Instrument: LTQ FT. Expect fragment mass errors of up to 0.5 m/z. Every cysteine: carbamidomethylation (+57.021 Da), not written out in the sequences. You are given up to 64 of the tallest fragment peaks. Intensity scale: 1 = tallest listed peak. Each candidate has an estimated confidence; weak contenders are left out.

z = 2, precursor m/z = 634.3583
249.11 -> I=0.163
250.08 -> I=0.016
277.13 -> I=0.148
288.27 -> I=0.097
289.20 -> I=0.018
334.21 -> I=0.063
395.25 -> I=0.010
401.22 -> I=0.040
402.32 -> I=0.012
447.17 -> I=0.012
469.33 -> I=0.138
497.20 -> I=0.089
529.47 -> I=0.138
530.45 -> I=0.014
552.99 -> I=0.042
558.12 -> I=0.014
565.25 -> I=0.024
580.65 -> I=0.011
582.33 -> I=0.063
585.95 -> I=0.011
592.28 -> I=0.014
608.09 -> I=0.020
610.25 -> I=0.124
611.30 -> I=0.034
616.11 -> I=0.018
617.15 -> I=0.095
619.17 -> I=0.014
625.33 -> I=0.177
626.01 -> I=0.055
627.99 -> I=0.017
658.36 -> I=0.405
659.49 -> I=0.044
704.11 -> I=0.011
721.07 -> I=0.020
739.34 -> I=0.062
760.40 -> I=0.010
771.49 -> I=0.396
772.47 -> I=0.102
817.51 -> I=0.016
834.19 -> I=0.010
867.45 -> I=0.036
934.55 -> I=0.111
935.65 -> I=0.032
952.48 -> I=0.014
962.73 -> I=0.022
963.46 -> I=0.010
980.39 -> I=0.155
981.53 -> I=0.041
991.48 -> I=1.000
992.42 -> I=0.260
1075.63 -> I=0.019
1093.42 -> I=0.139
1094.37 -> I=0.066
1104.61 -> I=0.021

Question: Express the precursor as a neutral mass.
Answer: 1266.702 Da, from (m/z − 1.00728) × 2.

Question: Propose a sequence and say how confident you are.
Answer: QASPIP[Oxidation]TRLP[Oxidation]R (0.95)

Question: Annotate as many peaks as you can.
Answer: 288.27: y2 +P[Oxidation]R, 401.22: y3 +L, 658.36: y5 +TR, 771.49: y6 +P[Oxidation], 497.20: b5, 610.25: b6 +P[Oxidation], 980.39: b9 +TRL, 1093.42: b10 +P[Oxidation], 582.33: a6, 625.33: precursor-H2O^2, 402.32: y3 M+1, 611.30: b6 M+1, 659.49: y5 M+1, 772.47: y6 M+1, 1094.37: b10 M+1